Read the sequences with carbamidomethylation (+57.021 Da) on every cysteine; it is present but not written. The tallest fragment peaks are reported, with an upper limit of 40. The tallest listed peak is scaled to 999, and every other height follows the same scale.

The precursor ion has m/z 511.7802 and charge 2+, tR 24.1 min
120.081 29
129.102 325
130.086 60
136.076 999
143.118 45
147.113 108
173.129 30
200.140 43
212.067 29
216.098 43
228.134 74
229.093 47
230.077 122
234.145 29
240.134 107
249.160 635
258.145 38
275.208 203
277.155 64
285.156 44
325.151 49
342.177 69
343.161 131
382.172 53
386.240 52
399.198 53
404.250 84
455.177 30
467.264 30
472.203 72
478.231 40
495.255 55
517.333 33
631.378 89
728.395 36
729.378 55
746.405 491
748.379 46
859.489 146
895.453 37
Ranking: {"YIDNLEKK": "confident, 99%"}
Elemental formula: C46H75N11O15; Calculated mass: 1021.5444 Da; Share of listed intensity explained: 84%; From protein: Integrin alpha-6 (ITGA6, P23229); Species: Homo sapiens
Annotated peaks: 136.076 (Y immonium) | 249.160 (a2) | 746.405 (y6) | 129.102 (y1-18) | 275.208 (y2) | 859.489 (y7) | 343.161 (internal-IDN) | 230.077 (internal-DN) | 147.113 (y1) | 240.134 (internal-EK-18) | 631.378 (y5) | 404.250 (y3) | 228.134 (internal-NL) | 472.203 (internal-DNLE) | 277.155 (b2) | 130.086 (y1-17) | 729.378 (y6-17) | 386.240 (y3-18) | 200.140 (internal-NL-28) | 258.145 (internal-EK) | 728.395 (y6-18) | 517.333 (y4)

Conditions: The sample material stems from Homo sapiens. The sample: clinical group: histologically normal; time: adult; material: testis; extract: basic reversed-phase peptide fractionation; method: basic reversed-phase fractionation, LTQ Orbitrap Elite; fraction: 24. Proteins were subjected to digestion with trypsin. Fragmentation | HCD.